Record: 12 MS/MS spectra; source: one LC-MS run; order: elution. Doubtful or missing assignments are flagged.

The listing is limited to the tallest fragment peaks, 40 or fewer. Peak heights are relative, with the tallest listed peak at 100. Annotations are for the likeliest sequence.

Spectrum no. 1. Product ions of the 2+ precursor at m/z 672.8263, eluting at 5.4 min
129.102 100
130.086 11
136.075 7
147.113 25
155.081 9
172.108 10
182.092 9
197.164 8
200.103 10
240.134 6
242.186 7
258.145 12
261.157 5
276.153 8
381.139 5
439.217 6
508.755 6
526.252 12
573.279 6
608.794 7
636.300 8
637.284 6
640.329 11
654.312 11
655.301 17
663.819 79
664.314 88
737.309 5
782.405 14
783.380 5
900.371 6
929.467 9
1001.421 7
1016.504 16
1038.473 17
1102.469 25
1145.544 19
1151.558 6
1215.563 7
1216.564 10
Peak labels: y1 147.11 | y2 261.16 | y6 737.31 | y7 900.37 | y8 1001.42 | y9 1102.47 | y10 1215.56 | b2 242.19 | y1-H2O 129.10 | y1-NH3 130.09 | y9-CH4SO 1038.47 | y10-CH4SO 1151.56 | precursor-CH4SO^2 640.33 | precursor-NH3^2 663.82 | imm. Y 136.08 | y10 isotope 1216.56
Putative peptide: KITTYEEAM[Oxidation]NK at M+1 [good, 90%]
Modified residues: oxidation on M9
Share of listed intensity explained: 52%
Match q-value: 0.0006
Protein's organism: Stylophora pistillata

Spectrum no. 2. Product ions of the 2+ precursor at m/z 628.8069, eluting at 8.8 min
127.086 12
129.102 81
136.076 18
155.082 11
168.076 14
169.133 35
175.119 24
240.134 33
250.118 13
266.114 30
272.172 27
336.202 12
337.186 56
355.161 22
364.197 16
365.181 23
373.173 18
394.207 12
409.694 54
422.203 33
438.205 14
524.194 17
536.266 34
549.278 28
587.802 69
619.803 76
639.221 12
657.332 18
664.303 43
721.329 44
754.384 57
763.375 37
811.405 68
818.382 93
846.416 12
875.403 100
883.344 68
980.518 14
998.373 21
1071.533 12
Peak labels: y1 175.12 | y7 721.33 | y8 818.38 | y8^2 409.69 | y9 875.40 | y9^2 438.21 | y11 1071.53 | y11^2 536.27 | y7-CH4SO 657.33 | y8-CH4SO 754.38 | y9-CH4SO 811.41 | b2-H2O 168.08 | b3-NH3 266.11 | b4-H2O 364.20 | b4-NH3 365.18 | b5-NH3 422.20 | precursor-H2O^2 619.80 | internal GP-CO 127.09 | internal GP 155.08
Putative peptide: QGPVGPP[Oxidation]GATGM[Oxidation]R [speculative, 35%]

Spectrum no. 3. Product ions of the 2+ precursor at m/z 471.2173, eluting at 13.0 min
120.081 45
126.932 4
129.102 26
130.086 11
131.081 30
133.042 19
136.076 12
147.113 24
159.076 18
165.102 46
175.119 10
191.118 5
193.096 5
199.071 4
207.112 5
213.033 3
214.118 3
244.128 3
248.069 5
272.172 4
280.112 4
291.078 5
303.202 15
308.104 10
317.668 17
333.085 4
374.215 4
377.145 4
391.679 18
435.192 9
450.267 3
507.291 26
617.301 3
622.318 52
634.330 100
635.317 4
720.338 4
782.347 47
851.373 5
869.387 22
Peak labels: y1 147.11 | y3 303.20 | y4 450.27 | y5 507.29 | y6 622.32 | y7 782.35 | y7^2 391.68 | y8 869.39 | y8^2 435.19 | b2 159.08 | y1-H2O 129.10 | y1-NH3 130.09 | y8-H2O 851.37 | a2 131.08 | internal SC[Carbamidomethyl] 248.07 | internal C[Carbamidomethyl]DG 333.09 | internal DGFG 377.15 | imm. F 120.08 | imm. C(cam) 133.04
Putative peptide: ASC[Carbamidomethyl]DGFGVK at M+1 [firm, 99%]
Modified residues: carbamidomethylation on C3
Share of listed intensity explained: 60%
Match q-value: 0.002

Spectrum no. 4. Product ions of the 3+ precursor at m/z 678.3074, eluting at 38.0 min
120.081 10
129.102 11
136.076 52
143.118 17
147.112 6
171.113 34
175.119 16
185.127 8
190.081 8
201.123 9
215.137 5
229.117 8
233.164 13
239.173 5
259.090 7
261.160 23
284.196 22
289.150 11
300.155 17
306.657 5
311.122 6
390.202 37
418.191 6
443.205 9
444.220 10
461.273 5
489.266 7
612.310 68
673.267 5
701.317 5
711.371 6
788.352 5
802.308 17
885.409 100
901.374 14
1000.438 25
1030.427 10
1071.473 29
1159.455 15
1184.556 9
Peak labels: y1 175.12 | y4 444.22 | y6 612.31 | y6^2 306.66 | y7 711.37 | b6 673.27 | b7 802.31 | b8 901.37 | b9 1030.43 | b10 1159.46 | imm. Y 136.08
Putative peptide: AE[Methyl]AEEEEVEEYVPAPGDR [speculative, 20%]; alternatively AEAE[Methyl]EEEVEEYVPAPGDR [speculative, 20%]; alternatively AEAEE[Methyl]EEVEEYVPAPGDR [speculative, 20%]; alternatively AEAEEE[Methyl]EVEEYVPAPGDR [speculative, 20%]
The fragments leave the site open.

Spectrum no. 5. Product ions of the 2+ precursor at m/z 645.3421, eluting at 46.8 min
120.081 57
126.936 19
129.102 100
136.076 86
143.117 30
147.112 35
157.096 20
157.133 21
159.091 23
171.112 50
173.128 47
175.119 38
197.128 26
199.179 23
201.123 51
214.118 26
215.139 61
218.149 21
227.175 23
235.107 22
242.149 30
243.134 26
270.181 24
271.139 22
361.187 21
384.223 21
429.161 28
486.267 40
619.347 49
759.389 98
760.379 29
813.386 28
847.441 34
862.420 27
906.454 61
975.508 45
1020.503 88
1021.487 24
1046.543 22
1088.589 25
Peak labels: y1 147.11 | y5 619.35 | y7 862.42 | y8 975.51 | y9 1046.54 | b2 243.13 | y1-H2O 129.10 | a2 215.14 | imm. F 120.08
Putative peptide: ELALQDPVFEK at M+1 [firm, 99%]
Modified residues: none
Share of listed intensity explained: 28%
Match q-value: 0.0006
Protein's organism: Stylophora pistillata

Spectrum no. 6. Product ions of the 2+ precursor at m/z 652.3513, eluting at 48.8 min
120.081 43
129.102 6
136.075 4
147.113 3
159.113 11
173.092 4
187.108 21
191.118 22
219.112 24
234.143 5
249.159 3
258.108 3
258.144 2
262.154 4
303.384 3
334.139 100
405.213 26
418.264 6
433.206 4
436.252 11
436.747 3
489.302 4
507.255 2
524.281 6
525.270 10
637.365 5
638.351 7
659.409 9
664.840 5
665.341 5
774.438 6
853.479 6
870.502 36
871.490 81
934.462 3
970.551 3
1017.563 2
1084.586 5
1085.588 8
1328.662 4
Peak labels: y1 147.11 | y2 234.14 | y4 418.26 | y5 489.30 | y7 659.41 | y8 774.44 | y9 871.49 | y9^2 436.25 | y10 970.55 | y11 1085.59 | b2 219.11 | b3 334.14 | b4 433.21 | y1-H2O 129.10 | y9-H2O 853.48 | a2 191.12 | a4 405.21 | internal PN[Deamidated]GLAA 525.27 | imm. F 120.08
Putative peptide: FADVPN[Deamidated]GLAAISK [tentative, 50%]; alternatively FADVPN[Deamidated]GLAALSK [tentative, 50%]
I/L variants: identical fragment masses.

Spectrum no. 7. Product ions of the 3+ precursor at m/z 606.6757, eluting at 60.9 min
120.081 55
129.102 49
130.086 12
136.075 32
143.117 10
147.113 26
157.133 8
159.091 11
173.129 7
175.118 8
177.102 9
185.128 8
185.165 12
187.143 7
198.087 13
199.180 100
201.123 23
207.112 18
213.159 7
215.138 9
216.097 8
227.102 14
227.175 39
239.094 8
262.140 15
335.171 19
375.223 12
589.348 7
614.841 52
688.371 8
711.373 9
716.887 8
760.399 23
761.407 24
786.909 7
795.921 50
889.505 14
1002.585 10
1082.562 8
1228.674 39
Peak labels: y1 147.11 | y2 262.14 | y3 375.22 | y5 589.35 | y7 761.41 | y8 889.51 | y9 1002.59 | y12^2 688.37 | y13^2 716.89 | y14^2 760.40 | y15^2 795.92 | b2 227.18 | b12 1228.67 | b12^2 614.84 | y1-H2O 129.10 | y1-NH3 130.09 | y15-H2O^2 786.91 | a2 199.18 | internal IA-CO 157.13 | internal IA 185.13 | internal TI-CO 187.14 | internal ASG-H2O 198.09 | internal TI 215.14 | internal ASG 216.10 | internal PE 227.10 | imm. F 120.08
Putative peptide: IIASGFPEIKGDTILDK at M+1 [firm, 99%]
Modified residues: none
Share of listed intensity explained: 77%
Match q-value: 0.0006

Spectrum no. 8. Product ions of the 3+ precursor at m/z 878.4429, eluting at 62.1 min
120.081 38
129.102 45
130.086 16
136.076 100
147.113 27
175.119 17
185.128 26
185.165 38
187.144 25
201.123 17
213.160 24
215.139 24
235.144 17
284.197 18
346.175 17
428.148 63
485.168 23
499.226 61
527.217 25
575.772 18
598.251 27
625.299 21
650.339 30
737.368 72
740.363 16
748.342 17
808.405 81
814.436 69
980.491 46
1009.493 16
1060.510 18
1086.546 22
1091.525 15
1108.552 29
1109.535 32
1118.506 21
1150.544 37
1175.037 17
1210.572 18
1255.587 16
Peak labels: y1 175.12 | y10 1150.54 | y10^2 575.77 | y18^2 1009.49 | y22^2 1210.57 | b2 213.16 | y10-CH4SO 1086.55 | a2 185.17 | imm. Y 136.08
Putative peptide: VLTSLTGDLAGKYYPLTGM[Oxidation]TEETR at M+1 [tentative, 45%]

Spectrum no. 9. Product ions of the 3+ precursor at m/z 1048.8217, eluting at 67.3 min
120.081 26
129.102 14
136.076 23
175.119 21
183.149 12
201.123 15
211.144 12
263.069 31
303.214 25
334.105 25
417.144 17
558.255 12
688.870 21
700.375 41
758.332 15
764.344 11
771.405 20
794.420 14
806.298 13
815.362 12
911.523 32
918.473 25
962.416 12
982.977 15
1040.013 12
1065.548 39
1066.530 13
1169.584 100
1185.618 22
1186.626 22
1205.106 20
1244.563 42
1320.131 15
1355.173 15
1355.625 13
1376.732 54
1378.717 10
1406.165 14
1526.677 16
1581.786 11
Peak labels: y1 175.12 | y2 303.21 | y6 700.38 | y7 771.41 | y8 918.47 | y9 1065.55 | y12 1376.73 | y12^2 688.87 | y21^2 1169.58 | y22^2 1205.11 | b2 263.07 | b3 334.11 | b8 806.30 | b4-H2O 417.14 | internal PPEYA 558.26 | imm. F 120.08 | imm. Y 136.08
Putative peptide: M[Oxidation]DATANDAPPEYAAEGFPTIFFAPANDKR at M+1 [good, 90%]
Modified residues: oxidation on M1
Share of listed intensity explained: 58%
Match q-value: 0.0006

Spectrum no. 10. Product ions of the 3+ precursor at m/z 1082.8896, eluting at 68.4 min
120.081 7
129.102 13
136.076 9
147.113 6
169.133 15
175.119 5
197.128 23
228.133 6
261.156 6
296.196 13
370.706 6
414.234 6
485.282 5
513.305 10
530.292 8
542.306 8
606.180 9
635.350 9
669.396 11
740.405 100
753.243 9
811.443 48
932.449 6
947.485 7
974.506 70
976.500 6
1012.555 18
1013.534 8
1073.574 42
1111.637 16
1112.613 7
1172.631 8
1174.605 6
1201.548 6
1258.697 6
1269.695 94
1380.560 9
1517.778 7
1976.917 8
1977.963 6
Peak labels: y1 175.12 | y4 485.28 | y5 542.31 | y7 740.41 | y7^2 370.71 | y8 811.44 | y9 974.51 | y10 1073.57 | y11 1172.63 | y12 1269.70 | y12^2 635.35 | b4 414.23 | b5 513.31 | b7 669.40 | b11 1111.64 | b12 1258.70 | b17^2 932.45 | internal PV-CO 169.13 | internal PV 197.13 | internal AVG 228.13 | internal PVV 296.20 | imm. F 120.08 | imm. Y 136.08
Putative peptide: VDKAVGVETLVFSC[Carbamidomethyl]DQDLPVVYAPTGPVNR at M+1 [firm, 98%]
Modified residues: carbamidomethylation on C14
Share of listed intensity explained: 79%
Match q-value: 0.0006

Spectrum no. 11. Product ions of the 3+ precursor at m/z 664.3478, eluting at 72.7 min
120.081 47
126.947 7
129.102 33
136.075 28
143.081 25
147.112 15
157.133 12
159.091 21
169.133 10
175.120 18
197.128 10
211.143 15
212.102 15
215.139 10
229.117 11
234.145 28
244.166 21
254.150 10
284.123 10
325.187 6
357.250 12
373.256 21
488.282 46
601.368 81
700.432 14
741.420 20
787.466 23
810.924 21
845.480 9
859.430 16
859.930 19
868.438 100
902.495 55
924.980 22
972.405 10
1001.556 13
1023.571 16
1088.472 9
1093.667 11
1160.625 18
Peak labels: y1 147.11 | y2 234.15 | y9 1023.57 | y10 1160.63 | y15^2 810.92 | y16^2 868.44 | y17^2 924.98 | b2 143.08 | y1-H2O 129.10 | y16-H2O^2 859.43 | y16-NH3^2 859.93 | imm. F 120.08
Putative peptide: AALN[Deamidated]GANFAHFVESLTISK [good, 85%]
Modified residues: deamidation on N4
Share of listed intensity explained: 41%

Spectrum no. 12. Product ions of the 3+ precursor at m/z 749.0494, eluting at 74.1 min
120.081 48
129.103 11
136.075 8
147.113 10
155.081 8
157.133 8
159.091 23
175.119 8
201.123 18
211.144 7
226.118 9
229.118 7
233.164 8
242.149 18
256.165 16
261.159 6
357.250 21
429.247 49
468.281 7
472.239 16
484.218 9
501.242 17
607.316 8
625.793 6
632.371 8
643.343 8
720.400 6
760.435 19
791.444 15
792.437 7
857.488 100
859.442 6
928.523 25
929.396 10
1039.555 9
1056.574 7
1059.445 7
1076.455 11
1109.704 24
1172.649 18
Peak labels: y1 147.11 | y3 357.25 | y5 632.37 | y7 760.44 | y8 857.49 | y8^2 429.25 | y9 928.52 | y10 1056.57 | b2 229.12 | b8 929.40 | b9 1076.46 | y1-H2O 129.10 | y4-NH3 468.28 | y10-NH3 1039.56 | b9-NH3 1059.45 | a2 201.12 | internal PG 155.08 | internal PL 211.14 | internal QP 226.12 | internal IF-CO 233.16 | internal LQ 242.15 | internal IF 261.16 | internal PGAFQ 501.24 | imm. F 120.08 | imm. W 159.09
Putative peptide: EVDWNN[Deamidated]GIFLQAPGAFQPLK [good, 85%]; alternatively EVDWN[Deamidated]NGIFLQAPGAFQPLK [speculative, 15%]
The fragments leave the site open.
Modified residues: deamidation on N6
Share of listed intensity explained: 74%

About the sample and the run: The sample was digested using trypsin. Fragmentation technique: HCD.